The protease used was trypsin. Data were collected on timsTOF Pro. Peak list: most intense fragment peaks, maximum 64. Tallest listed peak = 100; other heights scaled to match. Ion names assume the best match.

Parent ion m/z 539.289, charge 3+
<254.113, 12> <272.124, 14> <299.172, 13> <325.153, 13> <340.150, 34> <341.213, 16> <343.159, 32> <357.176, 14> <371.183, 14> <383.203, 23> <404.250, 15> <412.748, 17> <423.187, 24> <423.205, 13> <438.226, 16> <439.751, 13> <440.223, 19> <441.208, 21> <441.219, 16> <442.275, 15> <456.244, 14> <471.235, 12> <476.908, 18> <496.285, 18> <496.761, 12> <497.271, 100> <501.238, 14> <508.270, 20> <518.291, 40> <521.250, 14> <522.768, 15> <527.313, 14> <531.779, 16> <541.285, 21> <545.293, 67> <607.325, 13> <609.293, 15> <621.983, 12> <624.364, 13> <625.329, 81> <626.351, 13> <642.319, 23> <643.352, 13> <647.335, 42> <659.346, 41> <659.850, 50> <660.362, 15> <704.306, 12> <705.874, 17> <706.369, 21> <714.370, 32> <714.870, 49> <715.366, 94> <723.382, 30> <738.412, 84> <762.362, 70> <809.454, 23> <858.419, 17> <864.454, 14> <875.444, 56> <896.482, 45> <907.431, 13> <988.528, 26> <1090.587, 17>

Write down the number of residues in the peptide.
Peptide length = 14 residues.

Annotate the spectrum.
{"y3 +KEK": 404.250, "y4 +N": 518.291, "y5 +E": 647.335, "y6 +D": 762.362, "y7 +L": 875.444, "y7^2+": 438.226, "y8 +I": 988.528, "y9^2+ +T": 545.293, "y11^2+ +EV": 659.346, "y12^2+ +Q": 723.382, "b3 +GLQ": 299.172, "y7-NH3": 858.419, "y12-H2O^2+": 714.370, "y12-NH3^2+": 714.870, "int QEV": 357.176, "y11^2+ 13C": 659.850}

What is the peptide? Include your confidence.
GLQEVTILDENKEK
Confidence: confident

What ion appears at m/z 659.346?
m/z 659.346 is due to y11^2+, that is, the last 11 residues (EVTILDENKEK), charge 2+.

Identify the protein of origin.
Putative beta-lactamase-inhibitor-like PepSY-like domain-containing protein (E1I98_17580, A0A4R4GDZ2), residues 198 to 211 (other genes whose proteins hold it: 5).

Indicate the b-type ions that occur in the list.
b3.

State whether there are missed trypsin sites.
Total missed: 1 (after K12).